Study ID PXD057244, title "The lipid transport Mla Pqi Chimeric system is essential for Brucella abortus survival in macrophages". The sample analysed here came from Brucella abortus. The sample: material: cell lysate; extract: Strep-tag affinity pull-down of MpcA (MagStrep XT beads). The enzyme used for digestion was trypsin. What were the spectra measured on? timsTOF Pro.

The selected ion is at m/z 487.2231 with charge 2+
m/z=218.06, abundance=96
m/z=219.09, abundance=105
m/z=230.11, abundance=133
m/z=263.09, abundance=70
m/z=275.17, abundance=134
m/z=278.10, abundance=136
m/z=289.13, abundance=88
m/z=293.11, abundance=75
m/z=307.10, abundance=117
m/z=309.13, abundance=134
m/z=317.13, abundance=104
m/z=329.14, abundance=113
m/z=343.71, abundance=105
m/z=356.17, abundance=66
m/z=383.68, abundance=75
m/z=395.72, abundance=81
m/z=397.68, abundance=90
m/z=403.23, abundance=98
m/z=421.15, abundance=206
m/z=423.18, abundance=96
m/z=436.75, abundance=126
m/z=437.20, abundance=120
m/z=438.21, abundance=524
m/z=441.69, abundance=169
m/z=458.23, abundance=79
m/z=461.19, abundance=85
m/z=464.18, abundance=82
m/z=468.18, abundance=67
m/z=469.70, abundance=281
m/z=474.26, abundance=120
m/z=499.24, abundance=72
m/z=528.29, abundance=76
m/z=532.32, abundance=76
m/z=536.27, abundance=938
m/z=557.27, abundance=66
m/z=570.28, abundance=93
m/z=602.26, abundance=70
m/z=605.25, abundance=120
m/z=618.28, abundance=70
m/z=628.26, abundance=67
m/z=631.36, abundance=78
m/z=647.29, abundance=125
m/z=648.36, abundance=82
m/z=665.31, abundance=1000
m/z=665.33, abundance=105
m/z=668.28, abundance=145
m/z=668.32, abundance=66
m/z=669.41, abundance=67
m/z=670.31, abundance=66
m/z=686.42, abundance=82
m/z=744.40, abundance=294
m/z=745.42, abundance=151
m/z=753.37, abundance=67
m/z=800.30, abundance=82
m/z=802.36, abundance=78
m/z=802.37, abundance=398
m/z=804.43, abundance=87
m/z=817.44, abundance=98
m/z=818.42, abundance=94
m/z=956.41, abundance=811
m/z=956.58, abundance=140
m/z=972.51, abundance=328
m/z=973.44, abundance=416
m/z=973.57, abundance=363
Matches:
#1 GNHEVMMR, very high, 99%
Mods: none; Calculated monoisotopic mass: 972.4270 Da; Error: +4.8 ppm; Share of listed intensity explained: 34%; Bonds covered: 5 of 7; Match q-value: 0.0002; Species: Brucella abortus; Neutral mass: 972.432 Da; Residues the ladder does not order: G1-N2, M7-R8
Assignments:
y2-17: 289.13
b3: 309.13
b4-17: 421.15
y3: 437.20
y4: 536.27
y5-18: 647.29
y5: 665.31
b6: 668.28
y6: 802.37
p: 973.44